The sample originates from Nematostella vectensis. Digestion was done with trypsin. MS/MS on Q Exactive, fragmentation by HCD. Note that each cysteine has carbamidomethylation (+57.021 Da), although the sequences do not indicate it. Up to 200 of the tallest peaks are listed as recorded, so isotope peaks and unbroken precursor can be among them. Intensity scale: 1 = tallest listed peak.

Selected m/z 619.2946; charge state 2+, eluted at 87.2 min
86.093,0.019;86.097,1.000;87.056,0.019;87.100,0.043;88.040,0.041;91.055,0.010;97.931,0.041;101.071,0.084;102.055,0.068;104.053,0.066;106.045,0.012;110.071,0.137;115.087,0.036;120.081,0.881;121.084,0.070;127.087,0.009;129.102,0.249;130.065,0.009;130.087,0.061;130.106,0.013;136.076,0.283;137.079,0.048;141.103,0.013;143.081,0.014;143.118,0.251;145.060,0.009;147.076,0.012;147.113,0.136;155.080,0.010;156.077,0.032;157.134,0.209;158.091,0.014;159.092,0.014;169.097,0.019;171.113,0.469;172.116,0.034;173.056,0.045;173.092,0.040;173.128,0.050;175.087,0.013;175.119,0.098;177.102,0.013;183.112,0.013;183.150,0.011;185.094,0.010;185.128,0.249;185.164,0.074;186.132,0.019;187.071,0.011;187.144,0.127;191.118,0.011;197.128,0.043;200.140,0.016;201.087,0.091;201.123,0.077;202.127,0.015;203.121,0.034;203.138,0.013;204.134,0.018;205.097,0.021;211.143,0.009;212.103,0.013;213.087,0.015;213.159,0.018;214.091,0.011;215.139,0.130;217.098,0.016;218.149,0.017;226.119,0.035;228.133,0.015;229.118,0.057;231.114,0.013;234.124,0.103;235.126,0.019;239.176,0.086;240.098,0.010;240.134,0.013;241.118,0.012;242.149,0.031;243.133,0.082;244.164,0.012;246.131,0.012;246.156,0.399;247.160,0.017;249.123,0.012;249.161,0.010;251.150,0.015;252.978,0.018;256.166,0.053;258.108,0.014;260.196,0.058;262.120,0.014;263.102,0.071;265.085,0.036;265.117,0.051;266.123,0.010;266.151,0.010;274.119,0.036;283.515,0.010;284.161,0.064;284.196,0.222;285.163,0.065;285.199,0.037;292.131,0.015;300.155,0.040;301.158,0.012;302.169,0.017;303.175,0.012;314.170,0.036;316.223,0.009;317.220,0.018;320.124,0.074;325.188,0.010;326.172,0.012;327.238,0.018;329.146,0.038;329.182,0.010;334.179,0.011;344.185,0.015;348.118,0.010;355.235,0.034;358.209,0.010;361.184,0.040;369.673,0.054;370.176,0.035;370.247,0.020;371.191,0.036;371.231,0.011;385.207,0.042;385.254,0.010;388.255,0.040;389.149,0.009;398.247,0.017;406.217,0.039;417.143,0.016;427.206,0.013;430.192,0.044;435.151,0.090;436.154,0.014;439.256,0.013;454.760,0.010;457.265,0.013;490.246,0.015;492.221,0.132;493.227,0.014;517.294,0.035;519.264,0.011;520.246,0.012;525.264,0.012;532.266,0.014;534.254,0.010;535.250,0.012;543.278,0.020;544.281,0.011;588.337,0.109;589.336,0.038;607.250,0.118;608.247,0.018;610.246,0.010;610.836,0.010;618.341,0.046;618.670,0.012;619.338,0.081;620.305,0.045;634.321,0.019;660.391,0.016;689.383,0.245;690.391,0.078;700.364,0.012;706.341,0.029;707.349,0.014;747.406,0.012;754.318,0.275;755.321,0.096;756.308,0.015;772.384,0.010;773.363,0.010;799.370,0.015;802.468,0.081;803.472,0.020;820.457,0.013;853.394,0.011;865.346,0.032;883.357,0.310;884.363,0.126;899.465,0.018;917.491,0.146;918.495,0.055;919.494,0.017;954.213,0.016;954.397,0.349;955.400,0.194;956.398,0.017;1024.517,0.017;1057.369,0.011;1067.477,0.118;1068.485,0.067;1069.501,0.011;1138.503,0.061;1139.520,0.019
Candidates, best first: {"VALAEFDMDAR": "fairly confident, 90%"}
PTMs: none
Elemental formula: C53H84N14O18S
Calculated monoisotopic mass: 1236.5809 Da
Share of listed intensity explained: 55%
Backbone bonds with an ion: 10 of 10
Organism: Nematostella vectensis
Precursor neutral mass: 1236.575 Da
Order not shown by the fragments: none
Fragment matches: immonium L/I = 86.097; immonium F = 120.081; b2 = 171.113; y2 = 246.156; y8 = 954.397; y7 = 883.357; y6 = 754.318; a2 = 143.118; internal AL = 185.128; b3 = 284.196; internal AL-CO = 157.134; y8 isotope = 955.400; y4 = 492.221; y7 isotope = 884.363; y9 = 1067.477; y5 = 607.250; y1 = 175.119; y6 isotope = 755.321; internal AE = 201.087; internal FD = 263.102; immonium F isotope = 121.084; immonium E = 102.055; y9 isotope = 1068.485; immonium M = 104.053; y10 = 1138.503; internal ALA = 256.166; immonium L/I isotope = 87.100; internal ALAE = 385.207; immonium D = 88.040; y3 = 361.184; internal AE-CO = 173.092; b3 isotope = 285.199; internal LAE = 314.170; b4 = 355.235; b2 isotope = 172.116; y7-H2O = 865.346; internal AL isotope = 186.132; a4 = 327.238; y8 2nd isotope = 956.398; y2 isotope = 247.160; y1-NH3 = 158.091; y4 isotope = 493.227; internal DA = 187.071